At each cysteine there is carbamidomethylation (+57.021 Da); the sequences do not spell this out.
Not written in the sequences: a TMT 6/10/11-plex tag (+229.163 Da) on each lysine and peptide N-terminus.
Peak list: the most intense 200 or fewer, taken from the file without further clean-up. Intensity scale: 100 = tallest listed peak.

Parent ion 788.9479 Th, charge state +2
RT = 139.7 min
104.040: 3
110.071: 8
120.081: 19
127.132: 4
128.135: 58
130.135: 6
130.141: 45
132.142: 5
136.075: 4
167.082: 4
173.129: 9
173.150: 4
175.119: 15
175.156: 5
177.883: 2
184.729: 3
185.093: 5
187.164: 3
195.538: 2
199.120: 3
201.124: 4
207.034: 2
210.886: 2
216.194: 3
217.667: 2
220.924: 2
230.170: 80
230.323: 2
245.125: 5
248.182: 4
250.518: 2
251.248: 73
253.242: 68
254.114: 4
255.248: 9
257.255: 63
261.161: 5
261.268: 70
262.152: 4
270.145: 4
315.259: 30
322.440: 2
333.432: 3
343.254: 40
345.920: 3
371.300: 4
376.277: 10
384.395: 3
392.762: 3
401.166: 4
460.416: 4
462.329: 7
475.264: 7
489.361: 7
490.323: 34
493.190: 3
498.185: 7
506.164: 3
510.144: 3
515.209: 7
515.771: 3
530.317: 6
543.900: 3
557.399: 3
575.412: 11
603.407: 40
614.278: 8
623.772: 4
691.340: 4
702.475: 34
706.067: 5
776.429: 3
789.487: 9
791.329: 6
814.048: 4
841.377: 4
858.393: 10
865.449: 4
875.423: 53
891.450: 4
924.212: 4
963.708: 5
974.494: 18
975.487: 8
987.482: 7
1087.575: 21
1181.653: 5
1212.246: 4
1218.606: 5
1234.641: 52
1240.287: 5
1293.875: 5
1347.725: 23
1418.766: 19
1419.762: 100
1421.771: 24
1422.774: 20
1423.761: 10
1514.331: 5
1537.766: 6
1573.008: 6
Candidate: LFIVPSSENVSR
Match confidence: confident, 99%
Lower-ranked matches: none in contention
Molecular formula: C68[13C]4H118N17[15N]O21 | Calculated monoisotopic mass: 1575.8823 Da | Explained intensity: 45% | Backbone bonds with an ion: 8 of 11 | From protein: Uncharacterized protein (MGAL_10B009048, A0A8B6D5Q2) | Location: 99-110 | Protein's organism: Mytilus galloprovincialis | Order not shown by the fragments: P5-S6, S7-E8, N9-V10
Interpreted peaks:
175.119,y1+
262.152,y2+
475.264,y4+
691.340,y6+
875.423,y8+
974.494,y9+
1087.575,y10+
1234.641,y11+
343.254,b1+
490.323,b2+
603.407,b3+
702.475,b4+
245.125,y2-NH3+
858.393,y8-NH3+
315.259,a1+
462.329,a2+
575.412,a3+
401.166,internal-PSSE
515.209,internal-PSSEN
614.278,internal-PSSENV
120.081,Imm-F
230.170,whole tag
127.132,reporter ion
128.135,reporter ion
130.135,reporter ion
130.141,reporter ion

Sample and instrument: This sample is of Mytilus galloprovincialis origin. Sample conditions: run type: fraction series; material: gills; mixed conditions: control, solvent control (acetone) and TDCPP 10 µg/L at 7 and 28 days; extract: high pH reversed-phase peptide fraction; fraction: fraction 7. Digestion: trypsin. Run on LTQ Orbitrap Elite.